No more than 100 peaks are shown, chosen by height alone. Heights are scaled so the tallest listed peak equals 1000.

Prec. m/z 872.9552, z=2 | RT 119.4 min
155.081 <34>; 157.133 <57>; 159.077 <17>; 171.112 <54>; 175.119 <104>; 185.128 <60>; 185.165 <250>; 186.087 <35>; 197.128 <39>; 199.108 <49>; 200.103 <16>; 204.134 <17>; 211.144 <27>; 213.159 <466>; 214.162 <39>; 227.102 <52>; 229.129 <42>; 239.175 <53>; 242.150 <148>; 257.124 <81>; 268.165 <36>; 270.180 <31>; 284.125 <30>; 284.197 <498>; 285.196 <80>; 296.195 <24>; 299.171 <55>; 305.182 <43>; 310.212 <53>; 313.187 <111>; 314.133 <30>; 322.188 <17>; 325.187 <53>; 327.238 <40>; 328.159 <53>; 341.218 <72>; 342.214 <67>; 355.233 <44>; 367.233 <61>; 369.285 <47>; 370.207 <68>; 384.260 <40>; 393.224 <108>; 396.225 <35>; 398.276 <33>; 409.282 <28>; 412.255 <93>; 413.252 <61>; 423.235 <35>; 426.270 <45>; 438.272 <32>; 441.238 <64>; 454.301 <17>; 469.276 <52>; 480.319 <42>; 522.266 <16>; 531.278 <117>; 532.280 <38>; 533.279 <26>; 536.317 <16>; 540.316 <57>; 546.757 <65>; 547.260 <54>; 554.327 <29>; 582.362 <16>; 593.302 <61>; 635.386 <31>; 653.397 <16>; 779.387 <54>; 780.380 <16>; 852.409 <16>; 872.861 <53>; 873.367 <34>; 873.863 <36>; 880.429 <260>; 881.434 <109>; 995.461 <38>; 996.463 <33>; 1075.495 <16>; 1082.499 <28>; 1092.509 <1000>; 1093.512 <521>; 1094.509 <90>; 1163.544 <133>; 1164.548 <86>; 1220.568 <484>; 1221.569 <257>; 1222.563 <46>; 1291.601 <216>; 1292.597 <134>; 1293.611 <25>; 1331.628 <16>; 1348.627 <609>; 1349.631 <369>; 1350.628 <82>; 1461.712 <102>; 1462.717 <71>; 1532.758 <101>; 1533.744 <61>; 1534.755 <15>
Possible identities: {"LVALGAGAPDTWAEAFR": "99%"}
Modified residues: none | Monoisotopic mass: 1743.8944 Da | Precursor mass error: +0.8 ppm | Matched intensity: 77% | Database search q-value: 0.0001 | Residues whose order the peaks leave open: L1-V2
Matched peaks: internal AL-CO 157.133 | internal VA 171.112 | y1 175.119 | internal AL 185.128 | a2 185.165 | internal GAG 186.087 | internal AGA 200.103 | b2 213.159 | b2 13C 214.162 | internal ALG 242.150 | internal GAGA 257.124 | internal APD 284.125 | b3 284.197 | internal LGAG 299.171 | internal ALGA 313.187 | internal PDT 314.133 | y2 322.188 | internal VALG 341.218 | y3 393.224 | b5 454.301 | y4 522.266 | y9++ 546.757 | y9++ 13C 547.260 | b7 582.362 | y5 593.302 | b8-H2O 635.386 | b8 653.397 | y6 779.387 | y7 880.429 | y7 13C 881.434 | y8 995.461 | y8 13C 996.463 | y9 1092.509 | y9 13C 1093.512 | y9 13C2 1094.509 | y10 1163.544 | y10 13C 1164.548 | y11 1220.568 | y11 13C 1221.569 | y11 13C2 1222.563 | y12 1291.601 | y12 13C 1292.597 | y12 13C2 1293.611 | y13 1348.627 | y13 13C 1349.631 | y13 13C2 1350.628 | y14 1461.712 | y14 13C 1462.717 | y15 1532.758

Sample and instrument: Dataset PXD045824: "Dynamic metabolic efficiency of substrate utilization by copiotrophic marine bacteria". The study covers Alteromonas macleodii and Ruegeria pomeroyi DSS-3. Sample details: strain: DSS-3; material: cells; medium: acetate. The digest was prepared with trypsin. Spectra were acquired on Orbitrap Fusion.